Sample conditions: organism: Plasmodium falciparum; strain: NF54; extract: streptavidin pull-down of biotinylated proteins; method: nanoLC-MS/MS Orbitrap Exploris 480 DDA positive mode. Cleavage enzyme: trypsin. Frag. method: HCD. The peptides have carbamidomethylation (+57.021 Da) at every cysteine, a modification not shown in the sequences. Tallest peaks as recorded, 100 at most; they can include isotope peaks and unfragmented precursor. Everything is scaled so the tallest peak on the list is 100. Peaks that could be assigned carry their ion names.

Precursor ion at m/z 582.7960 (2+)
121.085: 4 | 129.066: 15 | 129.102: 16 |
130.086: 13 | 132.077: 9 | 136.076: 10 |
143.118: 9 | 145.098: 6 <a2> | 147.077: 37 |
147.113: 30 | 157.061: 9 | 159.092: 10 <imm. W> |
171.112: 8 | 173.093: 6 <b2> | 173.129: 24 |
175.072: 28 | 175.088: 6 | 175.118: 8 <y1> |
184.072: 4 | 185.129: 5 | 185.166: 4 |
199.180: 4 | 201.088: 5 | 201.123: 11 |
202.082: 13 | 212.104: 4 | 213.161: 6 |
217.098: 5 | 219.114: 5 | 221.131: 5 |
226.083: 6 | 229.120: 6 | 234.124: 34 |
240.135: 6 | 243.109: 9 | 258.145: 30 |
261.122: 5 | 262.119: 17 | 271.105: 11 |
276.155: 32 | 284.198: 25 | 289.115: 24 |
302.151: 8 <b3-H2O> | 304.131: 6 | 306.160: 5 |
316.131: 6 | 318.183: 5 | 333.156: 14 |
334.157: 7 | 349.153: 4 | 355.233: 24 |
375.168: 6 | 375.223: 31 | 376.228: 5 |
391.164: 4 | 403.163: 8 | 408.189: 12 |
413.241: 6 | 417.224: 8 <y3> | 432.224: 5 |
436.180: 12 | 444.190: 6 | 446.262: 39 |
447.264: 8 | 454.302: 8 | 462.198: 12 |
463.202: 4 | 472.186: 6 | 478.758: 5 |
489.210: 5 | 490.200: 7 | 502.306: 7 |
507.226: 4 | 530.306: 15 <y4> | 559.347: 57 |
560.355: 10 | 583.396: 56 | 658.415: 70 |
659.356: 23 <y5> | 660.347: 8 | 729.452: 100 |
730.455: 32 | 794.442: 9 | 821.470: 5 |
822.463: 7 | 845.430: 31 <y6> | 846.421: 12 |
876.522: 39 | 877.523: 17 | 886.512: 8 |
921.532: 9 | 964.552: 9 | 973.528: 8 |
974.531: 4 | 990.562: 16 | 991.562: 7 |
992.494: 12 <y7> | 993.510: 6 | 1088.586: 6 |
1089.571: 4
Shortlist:
1. ATFWEIQNR (confidence 0.90)
Modified residues: none
Molecular formula: C53H77N15O15
Theoretical neutral mass: 1163.5724 Da
Bond coverage: 6 of 8
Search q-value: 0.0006
Probable co-eluting peptide: SSNFAVLAVEK (2+), giving y1 147.113, b2 175.072, y2 276.155, b3 289.115, y3 375.223, y4 446.262, y5 559.347, y6 658.415, y7 729.452, y8 876.522, y9 990.562